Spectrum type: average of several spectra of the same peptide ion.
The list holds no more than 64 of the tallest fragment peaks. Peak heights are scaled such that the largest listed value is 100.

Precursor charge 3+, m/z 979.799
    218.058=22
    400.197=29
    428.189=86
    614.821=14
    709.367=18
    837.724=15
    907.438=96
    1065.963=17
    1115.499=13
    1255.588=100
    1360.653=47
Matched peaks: 1255.59 y22++ | 1360.65 y24++ +PL | 907.44 y24+++ | 218.06 b2 +GC(+57.02) | 428.19 b4 +PL | 709.37 b7 +PAL | 614.82 b11++ | 400.20 a4
Potential peptides:
- GC(+57.02)PLPALVTYRPVWEGGQYEGDDTTR 60%

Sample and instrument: The sample derives from Zea mays. The spectra were recorded with CID fragmentation.